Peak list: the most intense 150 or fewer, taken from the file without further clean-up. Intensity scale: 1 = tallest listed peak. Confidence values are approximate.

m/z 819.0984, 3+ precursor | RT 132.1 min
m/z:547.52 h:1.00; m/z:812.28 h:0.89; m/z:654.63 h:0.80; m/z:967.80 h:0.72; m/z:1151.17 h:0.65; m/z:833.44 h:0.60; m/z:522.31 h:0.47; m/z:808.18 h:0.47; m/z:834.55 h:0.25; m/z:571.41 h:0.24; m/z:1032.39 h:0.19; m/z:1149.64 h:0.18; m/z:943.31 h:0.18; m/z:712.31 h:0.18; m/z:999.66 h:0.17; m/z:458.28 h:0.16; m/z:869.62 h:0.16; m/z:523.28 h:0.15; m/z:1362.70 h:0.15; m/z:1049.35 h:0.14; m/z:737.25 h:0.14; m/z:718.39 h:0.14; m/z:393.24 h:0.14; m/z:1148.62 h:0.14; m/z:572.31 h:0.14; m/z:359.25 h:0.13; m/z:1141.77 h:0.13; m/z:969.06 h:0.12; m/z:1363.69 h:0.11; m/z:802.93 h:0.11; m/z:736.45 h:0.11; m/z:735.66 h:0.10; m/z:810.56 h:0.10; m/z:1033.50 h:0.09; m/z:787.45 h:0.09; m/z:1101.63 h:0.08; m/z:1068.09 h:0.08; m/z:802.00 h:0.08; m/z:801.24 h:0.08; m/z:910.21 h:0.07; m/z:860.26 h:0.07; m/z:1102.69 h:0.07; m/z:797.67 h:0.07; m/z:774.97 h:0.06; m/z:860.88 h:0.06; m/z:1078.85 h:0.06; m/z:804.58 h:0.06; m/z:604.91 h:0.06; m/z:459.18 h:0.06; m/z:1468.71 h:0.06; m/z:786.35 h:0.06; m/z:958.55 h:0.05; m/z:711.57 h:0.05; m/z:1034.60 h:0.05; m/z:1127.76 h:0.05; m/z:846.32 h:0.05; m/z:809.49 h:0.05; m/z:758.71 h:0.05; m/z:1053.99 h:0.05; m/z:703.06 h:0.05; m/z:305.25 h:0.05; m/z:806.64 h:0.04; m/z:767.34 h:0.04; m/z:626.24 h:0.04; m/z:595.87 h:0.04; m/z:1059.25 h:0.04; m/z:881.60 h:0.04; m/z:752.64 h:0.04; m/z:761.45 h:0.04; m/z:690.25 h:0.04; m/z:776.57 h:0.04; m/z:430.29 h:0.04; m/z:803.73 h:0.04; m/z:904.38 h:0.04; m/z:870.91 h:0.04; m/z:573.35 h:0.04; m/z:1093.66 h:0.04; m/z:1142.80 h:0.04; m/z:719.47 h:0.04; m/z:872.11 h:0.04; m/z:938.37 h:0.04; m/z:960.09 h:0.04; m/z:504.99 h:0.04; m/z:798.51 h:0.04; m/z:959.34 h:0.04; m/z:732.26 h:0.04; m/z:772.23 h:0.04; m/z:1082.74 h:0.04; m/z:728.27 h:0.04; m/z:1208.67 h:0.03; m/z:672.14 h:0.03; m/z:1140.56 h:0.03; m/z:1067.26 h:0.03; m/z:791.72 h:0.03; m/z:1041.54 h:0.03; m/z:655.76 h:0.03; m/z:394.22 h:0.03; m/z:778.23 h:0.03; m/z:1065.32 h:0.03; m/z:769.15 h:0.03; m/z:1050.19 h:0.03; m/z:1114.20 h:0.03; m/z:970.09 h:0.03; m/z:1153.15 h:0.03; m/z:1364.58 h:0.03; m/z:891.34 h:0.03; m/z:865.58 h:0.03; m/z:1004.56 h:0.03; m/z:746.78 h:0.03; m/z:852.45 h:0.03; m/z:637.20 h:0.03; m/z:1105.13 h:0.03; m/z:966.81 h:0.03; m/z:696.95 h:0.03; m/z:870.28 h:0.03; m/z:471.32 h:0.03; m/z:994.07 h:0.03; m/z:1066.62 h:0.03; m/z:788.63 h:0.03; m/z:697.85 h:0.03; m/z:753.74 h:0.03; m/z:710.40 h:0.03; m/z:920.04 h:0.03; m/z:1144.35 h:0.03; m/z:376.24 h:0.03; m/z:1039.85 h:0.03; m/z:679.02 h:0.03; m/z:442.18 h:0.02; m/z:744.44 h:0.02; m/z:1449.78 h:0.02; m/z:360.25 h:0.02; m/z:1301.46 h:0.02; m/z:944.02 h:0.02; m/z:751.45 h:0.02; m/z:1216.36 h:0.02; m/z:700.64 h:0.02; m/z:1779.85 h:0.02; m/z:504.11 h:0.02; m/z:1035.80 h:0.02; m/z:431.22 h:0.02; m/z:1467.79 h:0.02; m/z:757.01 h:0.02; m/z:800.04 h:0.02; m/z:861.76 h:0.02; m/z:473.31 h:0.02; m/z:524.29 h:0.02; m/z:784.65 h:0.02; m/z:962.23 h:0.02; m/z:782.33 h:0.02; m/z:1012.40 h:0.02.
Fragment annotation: 393.24: y3 +AFR; 522.31: y4 +E; 736.45: y6 +VD; 1093.66: y7 +K[TMT6plex]; 547.52: y7++; 1208.67: y8 +D; 604.91: y8++; 654.63: y9++ +V; 712.31: y10++ +D; 812.28: y12++ +AE; 869.62: y13++ +N[Deamidated]; 943.31: y14++ +F; 999.66: y15++ +L; 1049.35: y16++ +V; 359.25: b1 +[TMT6plex]-E; 458.28: b2 +V; 571.41: b3 +L; 833.44: b5 +FN[Deamidated]; 1148.62: b8 +AED; 1362.70: b10 +VD; 967.80: b13++ +K[TMT6plex]VD; 1032.39: b14++ +E; 376.24: y3-NH3; 802.93: y12-H2O++; 430.29: a2; 718.39: b4 or y6-H2O; 360.25: b1 M+1; 394.22: y3 M+1; 459.18: b2 M+1; 523.28: y4 M+1; 834.55: b5 M+1; 1363.69: b10 M+1
Proposed sequence: [TMT6plex]-EVLFN[Deamidated]AEDVDK[TMT6plex]VDEAFR
How sure: 0.99
Modified residues: a TMT 6/10/11-plex tag on the N-terminus, deamidation on N5 and a TMT 6/10/11-plex tag on K11; Calculated monoisotopic mass: 2454.2684 Da; Intensity explained: 55%; Bonds covered: 12 of 16; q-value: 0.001; Source protein: ZZ-type domain-containing protein (PAPYR_6904, A0ABQ8UJT9); Location: 502-518; Observed mass: 2454.273 Da; Residues whose order the peaks leave open: A6-E7, V12-D13, A15-R17

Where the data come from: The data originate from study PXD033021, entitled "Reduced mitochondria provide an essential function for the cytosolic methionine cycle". Organism of origin: Paratrimastix pyriformis. Sample conditions: material: cells; tmt channels: differential centrifugation subcellular fractions (LOPIT). Protease used: trypsin. Acquisition details: instrument Orbitrap Fusion, fragmentation CID. Low-resolution MS/MS; allow 0.5 m/z on fragment masses.